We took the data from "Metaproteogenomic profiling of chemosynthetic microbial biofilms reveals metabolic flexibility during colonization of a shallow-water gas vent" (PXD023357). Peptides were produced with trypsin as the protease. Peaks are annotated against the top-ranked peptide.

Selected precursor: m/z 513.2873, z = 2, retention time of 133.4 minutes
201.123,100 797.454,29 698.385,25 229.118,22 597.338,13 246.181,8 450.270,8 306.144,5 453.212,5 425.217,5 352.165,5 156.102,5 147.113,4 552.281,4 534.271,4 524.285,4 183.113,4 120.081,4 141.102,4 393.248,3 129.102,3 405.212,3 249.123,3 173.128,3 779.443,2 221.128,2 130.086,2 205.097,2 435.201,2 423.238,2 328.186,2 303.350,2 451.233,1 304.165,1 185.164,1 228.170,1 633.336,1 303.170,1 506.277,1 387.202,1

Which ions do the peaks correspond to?
147.113: y1 +K, 246.181: y2 +V, 393.248: y3 +F, 450.270: y4 +G, 597.338: y5 +F, 698.385: y6 +T, 797.454: y7 +V, 229.118: b2 +DI, 328.186: b3 +V, 129.102: y1-H2O, 130.086: y1-NH3, 228.170: y2-H2O, 779.443: y7-H2O, 201.123: a2, 205.097: internal FG, 221.128: internal TF-CO, 249.123: internal TF, 304.165: internal GFV, 306.144: internal TFG, 352.165: internal FGF, 405.212: internal VTFG, 451.233: internal FGFV, 453.212: internal TFGF, 120.081: F immonium

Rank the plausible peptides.
DIVTFGFVK
Probability correct: 0.99